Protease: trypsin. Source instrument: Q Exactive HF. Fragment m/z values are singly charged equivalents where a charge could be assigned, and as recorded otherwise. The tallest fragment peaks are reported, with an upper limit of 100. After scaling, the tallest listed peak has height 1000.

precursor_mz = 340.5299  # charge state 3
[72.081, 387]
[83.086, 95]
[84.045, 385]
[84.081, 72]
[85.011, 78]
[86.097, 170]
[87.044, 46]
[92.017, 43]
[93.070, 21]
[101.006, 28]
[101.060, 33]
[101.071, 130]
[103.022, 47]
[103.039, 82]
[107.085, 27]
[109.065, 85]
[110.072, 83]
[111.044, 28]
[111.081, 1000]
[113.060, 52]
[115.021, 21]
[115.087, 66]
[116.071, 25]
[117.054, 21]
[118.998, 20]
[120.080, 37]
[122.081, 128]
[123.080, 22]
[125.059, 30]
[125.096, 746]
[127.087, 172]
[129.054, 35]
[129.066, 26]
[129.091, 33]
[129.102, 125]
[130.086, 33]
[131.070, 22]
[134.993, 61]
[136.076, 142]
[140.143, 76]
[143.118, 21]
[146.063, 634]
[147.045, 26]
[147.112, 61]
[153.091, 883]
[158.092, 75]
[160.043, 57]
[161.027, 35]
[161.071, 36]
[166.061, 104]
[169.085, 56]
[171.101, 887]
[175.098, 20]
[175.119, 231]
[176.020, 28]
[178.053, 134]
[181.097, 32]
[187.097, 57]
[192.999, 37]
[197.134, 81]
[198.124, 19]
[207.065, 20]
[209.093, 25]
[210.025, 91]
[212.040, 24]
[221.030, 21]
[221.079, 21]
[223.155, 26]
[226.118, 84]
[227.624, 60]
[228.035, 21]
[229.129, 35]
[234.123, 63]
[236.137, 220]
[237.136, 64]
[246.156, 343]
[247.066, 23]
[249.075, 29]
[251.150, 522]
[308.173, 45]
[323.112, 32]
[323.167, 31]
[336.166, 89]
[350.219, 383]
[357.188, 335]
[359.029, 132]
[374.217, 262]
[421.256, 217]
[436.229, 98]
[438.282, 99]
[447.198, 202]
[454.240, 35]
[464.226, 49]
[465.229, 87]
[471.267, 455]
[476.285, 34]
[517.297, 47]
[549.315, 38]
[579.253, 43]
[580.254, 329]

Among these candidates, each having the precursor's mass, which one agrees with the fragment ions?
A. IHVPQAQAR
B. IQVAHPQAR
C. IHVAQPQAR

It's C: IHVAQPQAR. A count of matched b and y ions gives 5 for A, 6 for B and 9 for C.

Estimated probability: 0.99
What each peak is: 72.081 (Imm-V); 84.045 (Imm-Q-NH3); 86.097 (Imm-L/I); 101.071 (Imm-Q); 110.072 (Imm-H); 158.092 (y1-NH3); 175.119 (y1); 223.155 (a2); 227.624 (y4-NH3^2); 229.129 (y2-NH3); 236.137 (y4^2); 246.156 (y2); 251.150 (b2); 308.173 (internal-HVA); 350.219 (b3); 357.188 (y3-NH3); 374.217 (y3); 421.256 (b4); 436.229 (internal-HVAQ); 454.240 (y4-NH3); 471.267 (y4); 549.315 (b5)